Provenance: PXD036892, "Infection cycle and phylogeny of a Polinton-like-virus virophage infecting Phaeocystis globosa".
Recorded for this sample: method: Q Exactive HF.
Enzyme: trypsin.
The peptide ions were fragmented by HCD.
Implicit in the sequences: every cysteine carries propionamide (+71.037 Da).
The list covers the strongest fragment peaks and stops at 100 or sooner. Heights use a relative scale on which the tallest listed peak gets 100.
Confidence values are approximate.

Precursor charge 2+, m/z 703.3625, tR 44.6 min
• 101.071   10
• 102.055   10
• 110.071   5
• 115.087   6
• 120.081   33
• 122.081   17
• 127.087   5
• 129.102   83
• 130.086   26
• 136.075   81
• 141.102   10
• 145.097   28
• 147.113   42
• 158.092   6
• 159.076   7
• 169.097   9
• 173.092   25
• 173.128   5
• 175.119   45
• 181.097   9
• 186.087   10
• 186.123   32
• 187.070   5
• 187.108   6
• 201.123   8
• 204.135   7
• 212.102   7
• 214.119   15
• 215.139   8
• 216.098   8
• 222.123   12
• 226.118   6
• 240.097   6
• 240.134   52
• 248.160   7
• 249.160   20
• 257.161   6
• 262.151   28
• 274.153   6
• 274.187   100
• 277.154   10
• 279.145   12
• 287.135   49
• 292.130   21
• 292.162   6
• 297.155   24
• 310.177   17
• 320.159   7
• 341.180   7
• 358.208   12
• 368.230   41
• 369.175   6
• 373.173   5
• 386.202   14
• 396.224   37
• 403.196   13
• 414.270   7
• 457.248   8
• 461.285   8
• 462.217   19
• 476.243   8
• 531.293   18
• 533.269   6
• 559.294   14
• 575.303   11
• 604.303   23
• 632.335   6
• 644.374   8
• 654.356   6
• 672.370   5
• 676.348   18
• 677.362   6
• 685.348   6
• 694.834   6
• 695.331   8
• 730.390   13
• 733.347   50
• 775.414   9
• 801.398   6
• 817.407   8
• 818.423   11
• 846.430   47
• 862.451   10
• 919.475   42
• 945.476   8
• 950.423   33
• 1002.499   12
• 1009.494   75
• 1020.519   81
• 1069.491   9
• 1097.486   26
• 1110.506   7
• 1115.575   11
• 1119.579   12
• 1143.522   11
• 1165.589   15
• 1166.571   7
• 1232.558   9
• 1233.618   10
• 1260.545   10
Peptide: TANVTGSVTLAEDK
Certainty: high, 99%
Lower-ranked matches: none in contention
Mods: none
Elemental formula: C58H100N16O24
Calculated monoisotopic mass: 1404.7096 Da
Precursor error: +0.6 ppm
Bonds covered: 10 of 13
From protein: Elongation factor Tu (PANT1444_LOCUS457, A0A7S0H8T2)
Order not shown by the fragments: T1-A2, A11-D13
Annotated peaks:
102.06 → imm. E
129.10 → y1-H2O+
130.09 → y1-NH3+
145.10 → a2+
147.11 → y1+
173.09 → b2+
287.14 → b3+
358.21 → a4+
369.18 → b4-NH3+
373.17 → y3-H2O+
386.20 → b4+
462.22 → y4+
575.30 → y5+
676.35 → y6+
775.41 → y7+
862.45 → y8+
919.48 → y9+
1002.50 → y10-H2O+
1020.52 → y10+
1119.58 → y11+
1233.62 → y12+